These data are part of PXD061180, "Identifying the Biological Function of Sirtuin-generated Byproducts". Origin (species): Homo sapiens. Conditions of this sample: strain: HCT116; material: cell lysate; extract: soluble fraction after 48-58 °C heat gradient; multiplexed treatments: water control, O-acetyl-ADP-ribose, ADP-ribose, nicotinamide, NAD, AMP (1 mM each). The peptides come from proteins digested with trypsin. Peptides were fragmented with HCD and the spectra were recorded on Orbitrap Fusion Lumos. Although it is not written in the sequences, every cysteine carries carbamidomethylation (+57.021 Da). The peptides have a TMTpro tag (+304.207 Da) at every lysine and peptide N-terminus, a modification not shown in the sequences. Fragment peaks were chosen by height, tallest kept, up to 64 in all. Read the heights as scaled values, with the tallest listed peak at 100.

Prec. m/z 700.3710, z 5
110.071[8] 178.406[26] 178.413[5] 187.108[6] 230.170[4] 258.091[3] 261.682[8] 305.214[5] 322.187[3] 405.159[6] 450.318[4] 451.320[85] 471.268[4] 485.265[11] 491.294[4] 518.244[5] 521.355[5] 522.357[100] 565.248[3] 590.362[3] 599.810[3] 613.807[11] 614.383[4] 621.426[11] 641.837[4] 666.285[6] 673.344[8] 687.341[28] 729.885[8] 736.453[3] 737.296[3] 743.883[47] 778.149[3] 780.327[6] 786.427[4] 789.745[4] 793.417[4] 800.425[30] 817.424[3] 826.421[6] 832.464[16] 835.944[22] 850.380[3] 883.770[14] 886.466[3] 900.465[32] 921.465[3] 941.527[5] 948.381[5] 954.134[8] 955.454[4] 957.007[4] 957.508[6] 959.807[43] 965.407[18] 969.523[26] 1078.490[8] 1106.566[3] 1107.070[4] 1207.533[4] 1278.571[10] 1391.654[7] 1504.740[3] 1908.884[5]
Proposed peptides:
1. WVGGQHPCFIIAEIGQNHQGDLDVAK (confidence 0.99)
Mods: only the fixed ones; Mass error: +0.4 ppm; Matched intensity: 74%; Bonds covered: 18 of 25; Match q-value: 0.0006; Protein match: N-acetylneuraminate-9-phosphate synthase (NANS, Q9NR45); Location: 12-37; Protein's organism: Homo sapiens; Order not shown by the fragments: G3-Q5, P7-C8, G15-N17, H18-Q19, G20-D21
Fragment ions: 110.071 imm H, 258.091 int PC, 261.682 y2++, 305.214 whole tag, 405.159 int PCF, 451.320 y1, 485.265 b6++, 491.294 b1, 518.244 int PCFI, 522.357 y2, 590.362 b2, 613.807 b8++, 621.426 y3, 687.341 b9++, 736.453 y4, 743.883 b10++, 793.417 y12++, 800.425 b11++, 826.421 b19+++, 832.464 b5, 835.944 b12++, 883.770 b21+++, 900.465 b13++, 921.465 b22+++, 941.527 a6, 957.007 b14++, 957.508 b14++ M+1, 959.807 b23+++, 969.523 b6, 1106.566 b17++, 1107.070 b17++ M+1